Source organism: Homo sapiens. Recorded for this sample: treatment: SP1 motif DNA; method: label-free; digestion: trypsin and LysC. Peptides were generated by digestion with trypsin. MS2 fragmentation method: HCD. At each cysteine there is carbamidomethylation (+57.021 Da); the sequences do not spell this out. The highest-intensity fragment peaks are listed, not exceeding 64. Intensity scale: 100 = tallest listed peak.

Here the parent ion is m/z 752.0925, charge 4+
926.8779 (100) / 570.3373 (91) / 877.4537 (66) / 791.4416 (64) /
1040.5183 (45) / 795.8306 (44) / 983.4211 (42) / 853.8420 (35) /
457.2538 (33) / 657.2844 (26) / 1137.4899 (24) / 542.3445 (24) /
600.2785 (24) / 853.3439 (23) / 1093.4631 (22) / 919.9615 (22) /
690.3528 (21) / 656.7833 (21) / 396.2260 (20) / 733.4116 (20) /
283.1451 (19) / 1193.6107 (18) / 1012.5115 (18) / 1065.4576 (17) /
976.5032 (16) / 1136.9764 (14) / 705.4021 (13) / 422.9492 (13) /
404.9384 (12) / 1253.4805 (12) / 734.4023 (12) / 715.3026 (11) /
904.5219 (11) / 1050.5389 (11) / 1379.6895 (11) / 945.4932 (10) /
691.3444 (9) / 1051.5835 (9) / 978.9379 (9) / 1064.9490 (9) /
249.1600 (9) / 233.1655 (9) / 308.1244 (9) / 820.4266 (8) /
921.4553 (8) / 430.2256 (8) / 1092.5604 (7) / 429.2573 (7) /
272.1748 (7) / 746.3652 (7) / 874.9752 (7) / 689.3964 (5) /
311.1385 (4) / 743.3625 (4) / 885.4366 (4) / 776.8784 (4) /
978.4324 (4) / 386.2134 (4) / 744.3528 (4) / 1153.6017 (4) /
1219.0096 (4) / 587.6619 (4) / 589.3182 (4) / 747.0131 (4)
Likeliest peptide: RAASAIYSGYIFDYDYYRDDFYDR, probability 99%
Modifications: none
Theoretical neutral mass: 3004.3304 Da
Explained intensity: 61%
Bonds covered: 13 of 23
From protein: RNA-binding protein Raly (RALY, Q9UKM9)
Position in protein: 103-126
Species: Homo sapiens
Observed mass: 3004.341 Da
Order taken from the database: R1-S4, Y14-D15, Y16-D19, F21-R24
Identified fragments: 926.8779 y13++ | 570.3373 b6 | 877.4537 b9 | 1040.5183 b10 | 795.8306 y11++ | 983.4211 y14++ | 853.8420 y12++ M+1 | 457.2538 b5 | 657.2844 y9++ M+1 | 542.3445 a6 | 600.2785 y4 | 853.3439 y12++ | 1093.4631 y16++ | 656.7833 y9++ | 283.1451 internal-FY-CO | 1065.4576 y15++ M+1 | 1136.9764 y17++ | 715.3026 y5 | 1064.9490 y15++ | 308.1244 internal-YSG | 820.4266 b8 | 430.2256 b9-H2O++ | 429.2573 a5 | 311.1385 internal-FY | 386.2134 b4 | 1153.6017 b11